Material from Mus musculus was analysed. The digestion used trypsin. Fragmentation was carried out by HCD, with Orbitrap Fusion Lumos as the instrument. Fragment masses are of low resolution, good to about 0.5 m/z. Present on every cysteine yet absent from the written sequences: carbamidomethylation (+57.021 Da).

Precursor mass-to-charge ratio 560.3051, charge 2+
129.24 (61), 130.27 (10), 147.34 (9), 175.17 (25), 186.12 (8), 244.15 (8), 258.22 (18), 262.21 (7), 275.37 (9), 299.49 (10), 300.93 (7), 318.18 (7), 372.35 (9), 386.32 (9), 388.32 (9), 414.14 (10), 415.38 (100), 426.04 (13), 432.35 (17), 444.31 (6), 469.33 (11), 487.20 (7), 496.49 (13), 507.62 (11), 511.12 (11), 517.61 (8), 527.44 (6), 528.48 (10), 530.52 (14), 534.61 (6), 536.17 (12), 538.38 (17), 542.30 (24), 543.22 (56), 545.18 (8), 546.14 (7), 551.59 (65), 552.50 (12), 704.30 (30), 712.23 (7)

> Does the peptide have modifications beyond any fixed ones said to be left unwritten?
None.

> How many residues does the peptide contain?
It contains 11 residues.

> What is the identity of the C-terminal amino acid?
K, lysine.

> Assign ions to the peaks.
[(275.37, "y2 +QK"), (536.17, "y5 +SSS"), (704.30, "y7 +PA"), (496.49, "y10++ +VST"), (388.32, "a4"), (129.24, "y1-H2O or y2-H2O++"), (551.59, "prec-H2O++")]

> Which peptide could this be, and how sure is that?
  KVSTPASSSQK | 0.99

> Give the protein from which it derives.
Vacuolar protein sorting-associated protein 72 homolog (Vps72, Q62481), residues 100 to 110.

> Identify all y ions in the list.
y2, y5, y7 and y10.